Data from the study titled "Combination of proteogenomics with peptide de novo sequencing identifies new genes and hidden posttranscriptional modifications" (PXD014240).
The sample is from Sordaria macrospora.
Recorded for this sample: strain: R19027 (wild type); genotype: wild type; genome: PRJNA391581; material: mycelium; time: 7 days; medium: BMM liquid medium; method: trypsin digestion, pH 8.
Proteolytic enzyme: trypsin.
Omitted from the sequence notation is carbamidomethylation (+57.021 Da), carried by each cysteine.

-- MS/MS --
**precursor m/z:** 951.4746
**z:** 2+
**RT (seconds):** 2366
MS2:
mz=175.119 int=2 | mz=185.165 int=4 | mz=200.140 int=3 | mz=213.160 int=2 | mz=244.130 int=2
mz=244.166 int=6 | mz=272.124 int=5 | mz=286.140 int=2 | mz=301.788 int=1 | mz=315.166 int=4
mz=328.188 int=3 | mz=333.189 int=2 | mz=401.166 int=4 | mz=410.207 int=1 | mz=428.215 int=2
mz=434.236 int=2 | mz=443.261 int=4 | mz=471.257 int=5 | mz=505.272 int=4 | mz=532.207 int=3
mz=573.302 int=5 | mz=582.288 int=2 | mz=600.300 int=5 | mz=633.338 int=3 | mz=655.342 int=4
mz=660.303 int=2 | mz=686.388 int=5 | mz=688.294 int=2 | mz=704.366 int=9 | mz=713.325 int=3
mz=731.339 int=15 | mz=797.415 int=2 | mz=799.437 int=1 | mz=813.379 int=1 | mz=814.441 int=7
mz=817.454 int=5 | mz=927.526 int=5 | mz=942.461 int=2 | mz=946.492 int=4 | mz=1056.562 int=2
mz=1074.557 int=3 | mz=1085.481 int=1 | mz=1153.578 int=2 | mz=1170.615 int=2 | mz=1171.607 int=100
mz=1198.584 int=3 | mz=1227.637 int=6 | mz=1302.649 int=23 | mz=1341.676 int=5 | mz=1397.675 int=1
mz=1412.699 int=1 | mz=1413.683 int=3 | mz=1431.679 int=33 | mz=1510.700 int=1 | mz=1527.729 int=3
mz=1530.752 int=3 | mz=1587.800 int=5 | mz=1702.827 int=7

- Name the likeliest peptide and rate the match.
  1) AKDGVEMPQEIAQATSAR [near certain, 99%]

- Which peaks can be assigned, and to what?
  1171.607  y11
1431.679  y13
1302.649  y12
731.339  b7
704.366  y7
1702.827  y16
817.454  y8
600.300  b6
1587.800  y15
272.124  internal-DGV
471.257  b5
315.166  b3
401.166  internal-DGVE
505.272  y5
443.261  a5
946.492  y9
200.140  b2
633.338  y6
713.325  b7-H2O
1413.683  y13-H2O
1074.557  y10
1530.752  y14
1198.584  b11
434.236  y4
582.288  b6-H2O
333.189  y3
942.461  prec-H2O 2+
286.140  internal-GVE
175.119  y1
244.130  internal-KD
1397.675  b13
1085.481  b10
799.437  y8-H2O

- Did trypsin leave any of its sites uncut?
  1 skipped, after K2.